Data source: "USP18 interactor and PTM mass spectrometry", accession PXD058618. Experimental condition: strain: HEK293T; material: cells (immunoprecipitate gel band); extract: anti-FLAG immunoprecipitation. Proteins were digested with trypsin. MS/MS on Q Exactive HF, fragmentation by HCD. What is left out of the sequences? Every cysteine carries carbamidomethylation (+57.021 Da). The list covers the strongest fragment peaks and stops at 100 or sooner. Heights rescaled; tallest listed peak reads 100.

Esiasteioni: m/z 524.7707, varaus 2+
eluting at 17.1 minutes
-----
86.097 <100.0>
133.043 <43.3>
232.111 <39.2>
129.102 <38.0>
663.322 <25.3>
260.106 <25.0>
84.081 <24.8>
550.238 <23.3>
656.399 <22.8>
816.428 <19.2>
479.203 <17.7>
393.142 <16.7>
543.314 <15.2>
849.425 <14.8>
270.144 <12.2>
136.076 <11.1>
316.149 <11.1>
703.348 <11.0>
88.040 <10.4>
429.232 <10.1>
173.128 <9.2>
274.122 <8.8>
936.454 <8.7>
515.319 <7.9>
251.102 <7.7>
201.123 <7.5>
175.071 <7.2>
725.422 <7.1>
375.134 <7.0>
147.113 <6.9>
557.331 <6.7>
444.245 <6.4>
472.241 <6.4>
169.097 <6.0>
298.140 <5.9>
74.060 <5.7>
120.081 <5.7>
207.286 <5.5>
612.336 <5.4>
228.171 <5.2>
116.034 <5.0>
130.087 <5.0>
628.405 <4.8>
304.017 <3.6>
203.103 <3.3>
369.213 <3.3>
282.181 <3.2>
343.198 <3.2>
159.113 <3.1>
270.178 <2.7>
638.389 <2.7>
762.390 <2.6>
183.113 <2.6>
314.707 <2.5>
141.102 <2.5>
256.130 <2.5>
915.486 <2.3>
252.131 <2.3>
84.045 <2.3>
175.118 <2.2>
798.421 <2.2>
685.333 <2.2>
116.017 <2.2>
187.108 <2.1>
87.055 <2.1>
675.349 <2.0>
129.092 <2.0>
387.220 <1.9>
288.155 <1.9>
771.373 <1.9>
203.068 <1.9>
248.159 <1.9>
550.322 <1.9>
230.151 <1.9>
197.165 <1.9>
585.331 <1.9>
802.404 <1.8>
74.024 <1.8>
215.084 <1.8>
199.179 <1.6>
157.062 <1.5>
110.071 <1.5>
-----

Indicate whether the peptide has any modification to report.
Negative.

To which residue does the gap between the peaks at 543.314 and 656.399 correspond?
With a residue mass of 113.084, leucine or isoleucine (L/I) matches the gap of 113.085.

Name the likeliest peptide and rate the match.
VKDSLICVD, probability 0.98

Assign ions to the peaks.
84.081,imm. K-NH3
86.097,imm. L/I
88.040,imm. D
116.034,y1-H2O
133.043,imm. C(cam)
228.171,b2
298.140,DSL-H2O internal
316.149,DSL internal
343.198,b3
375.134,y3-H2O
393.142,y3
429.232,DSLI internal
444.245,KDSL internal
515.319,a5
543.314,b5
628.405,a6
638.389,b6-H2O
656.399,b6
798.421,b7-H2O
816.428,b7

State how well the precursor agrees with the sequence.
Since the calculated m/z is 524.7708, the error works out to -0.2 ppm.

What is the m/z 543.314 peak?
m/z 543.314 corresponds to b5, i.e. the first 5 residues (VKDSL), charge 1+.